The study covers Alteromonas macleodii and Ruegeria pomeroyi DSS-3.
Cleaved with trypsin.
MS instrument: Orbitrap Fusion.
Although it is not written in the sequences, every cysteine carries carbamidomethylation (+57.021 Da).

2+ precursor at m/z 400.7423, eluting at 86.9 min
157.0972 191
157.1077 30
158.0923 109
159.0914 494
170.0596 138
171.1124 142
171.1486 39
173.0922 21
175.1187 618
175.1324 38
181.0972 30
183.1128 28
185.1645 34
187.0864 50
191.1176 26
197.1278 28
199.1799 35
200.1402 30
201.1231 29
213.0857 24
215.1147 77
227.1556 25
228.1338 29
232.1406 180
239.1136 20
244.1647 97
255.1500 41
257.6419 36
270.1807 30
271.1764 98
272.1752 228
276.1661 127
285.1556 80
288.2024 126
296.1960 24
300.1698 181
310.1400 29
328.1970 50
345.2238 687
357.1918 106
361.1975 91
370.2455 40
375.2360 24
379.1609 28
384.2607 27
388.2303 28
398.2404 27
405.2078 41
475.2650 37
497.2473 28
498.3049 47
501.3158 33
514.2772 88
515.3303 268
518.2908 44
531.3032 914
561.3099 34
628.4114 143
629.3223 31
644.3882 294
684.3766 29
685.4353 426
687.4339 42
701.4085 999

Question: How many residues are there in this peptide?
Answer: A total of 7 residues.

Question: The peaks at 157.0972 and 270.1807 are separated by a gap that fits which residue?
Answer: The gap comes to 113.0835. The residue that fits is leucine or isoleucine (L/I), residue mass 113.0841.

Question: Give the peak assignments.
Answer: 175.1187 = y1+, 232.1406 = y2+, 345.2238 = y3+, 531.3032 = y4+, 644.3882 = y5+, 701.4085 = y6+, 157.0972 = b2+, 270.1807 = b3+, 157.1077 = y1-H2O+, 158.0923 = y1-NH3+, 215.1147 = y2-NH3+, 328.1970 = y3-NH3+, 514.2772 = y4-NH3+, 257.6419 = y4-NH3++, 684.3766 = y6-NH3+, 272.1752 = int LW-CO, 300.1698 = int LW, 357.1918 = int GLW, 159.0914 = W immonium

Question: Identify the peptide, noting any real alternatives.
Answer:
1. VGLWLGR (almost certain, 99%)
Probable co-eluting peptide: LGLNLIR/2 at m/z 399.76, with 171.1124 = b2+, 288.2024 = y2+, 398.2404 = b4+, 515.3303 = y4+, 628.4114 = y5+, 685.4353 = y6+